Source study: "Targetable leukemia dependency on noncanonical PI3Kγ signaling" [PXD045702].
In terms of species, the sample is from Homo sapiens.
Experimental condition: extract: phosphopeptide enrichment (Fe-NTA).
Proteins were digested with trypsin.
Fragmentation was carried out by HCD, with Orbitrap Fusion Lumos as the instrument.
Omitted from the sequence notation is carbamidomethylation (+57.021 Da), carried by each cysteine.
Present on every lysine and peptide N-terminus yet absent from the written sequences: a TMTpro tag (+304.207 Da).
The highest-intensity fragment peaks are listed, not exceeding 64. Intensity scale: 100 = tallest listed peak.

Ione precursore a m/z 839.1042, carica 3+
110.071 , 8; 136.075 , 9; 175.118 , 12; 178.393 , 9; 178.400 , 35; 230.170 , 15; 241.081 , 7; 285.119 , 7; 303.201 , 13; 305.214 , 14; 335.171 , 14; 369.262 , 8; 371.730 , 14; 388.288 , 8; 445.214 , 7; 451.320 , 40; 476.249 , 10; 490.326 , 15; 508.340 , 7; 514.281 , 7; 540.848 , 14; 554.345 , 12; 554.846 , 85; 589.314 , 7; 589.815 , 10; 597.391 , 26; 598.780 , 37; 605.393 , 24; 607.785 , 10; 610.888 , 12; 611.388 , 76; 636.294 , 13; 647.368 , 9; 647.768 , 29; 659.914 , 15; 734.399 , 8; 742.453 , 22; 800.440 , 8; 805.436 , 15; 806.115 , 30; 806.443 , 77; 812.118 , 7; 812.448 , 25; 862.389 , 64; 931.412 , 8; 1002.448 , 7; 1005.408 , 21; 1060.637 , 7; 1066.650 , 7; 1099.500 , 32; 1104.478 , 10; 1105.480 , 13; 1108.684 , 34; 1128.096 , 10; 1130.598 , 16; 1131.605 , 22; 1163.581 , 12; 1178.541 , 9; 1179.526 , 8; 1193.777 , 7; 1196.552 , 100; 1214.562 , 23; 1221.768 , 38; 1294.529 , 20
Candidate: KLEEIPPAS[Phospho]PEMAQMR [confident, 99%]
Formula: C94[13C]14H182N23[15N]4O34PS2
Error: +1.4 ppm
Explained intensity: 53%
Cleavages seen: 8 of 15
Precursor neutral mass: 2514.291 Da
Ions assigned: {"y1": 175.118, "cleaved tag": 305.214, "b1^2": 369.262, "b3^2": 490.326, "b4^2": 554.846, "y11-H3PO4^2": 598.780, "b5^2": 611.388, "y5": 636.294, "y11^2": 647.768, "b6^2": 659.914, "precursor-H3PO4^3": 806.443, "y7": 862.389, "y8-H3PO4": 931.412, "y9-H3PO4": 1002.448, "y10-H3PO4": 1099.500, "b4": 1108.684, "a5": 1193.777, "y11-H3PO4": 1196.552, "b5": 1221.768, "y11": 1294.529}